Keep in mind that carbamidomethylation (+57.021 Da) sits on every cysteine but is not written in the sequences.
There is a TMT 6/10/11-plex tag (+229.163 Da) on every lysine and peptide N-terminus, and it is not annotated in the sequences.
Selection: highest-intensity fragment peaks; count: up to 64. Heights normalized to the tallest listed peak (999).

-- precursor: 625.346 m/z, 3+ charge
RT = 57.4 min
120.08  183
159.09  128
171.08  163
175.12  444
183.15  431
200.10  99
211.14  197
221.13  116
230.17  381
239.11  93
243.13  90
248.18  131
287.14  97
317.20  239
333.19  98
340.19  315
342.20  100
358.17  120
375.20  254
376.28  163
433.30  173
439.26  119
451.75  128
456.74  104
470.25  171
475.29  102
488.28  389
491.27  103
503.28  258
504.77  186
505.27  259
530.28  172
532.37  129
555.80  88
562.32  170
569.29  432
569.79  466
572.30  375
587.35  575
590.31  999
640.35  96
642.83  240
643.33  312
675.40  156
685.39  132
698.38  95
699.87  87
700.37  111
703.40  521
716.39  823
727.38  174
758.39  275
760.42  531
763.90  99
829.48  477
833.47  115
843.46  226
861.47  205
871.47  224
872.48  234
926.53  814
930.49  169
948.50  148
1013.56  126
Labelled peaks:
175.12 y1 +R
375.20 y3 +AE
488.28 y4 +L
587.35 y5 +V
716.39 y6 +E
829.48 y7 +L
926.53 y8 +P
1013.56 y9 +S
317.20 b1 +S
503.28 b2 +W
590.31 b3 +S
703.40 b4 +L
760.42 b5 +G
861.47 b6 +T
948.50 b7 +S
287.14 y2-NH3
358.17 y3-NH3
698.38 y6-H2O
572.30 b3-H2O
685.39 b4-H2O
843.46 b6-H2O
930.49 b7-H2O
475.29 a2
562.32 a3
675.40 a4
833.47 a6
183.15 internal PL-CO
211.14 internal PL
243.13 internal LE
340.19 internal PLE
342.20 internal LEV
439.26 internal PLEV
159.09 Imm-W
230.17 tag ion
Proposed peptide: SWSLGTSPLEVLAER, 99%
Modifications: only the fixed ones
Calculated monoisotopic mass: 1873.0148 Da
Matched intensity: 66%
Backbone bonds with an ion: 13 of 14
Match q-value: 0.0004
Protein: F-actin monooxygenase (Mical3, A0A8I6A4K7)
Protein positions: 427-441
Stretches of unproven order: A13-E14

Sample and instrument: The analysed material came from Rattus norvegicus. Proteins were cut into peptides with trypsin. The peptide ions were fragmented by HCD; the mass spectrometer was Orbitrap Fusion.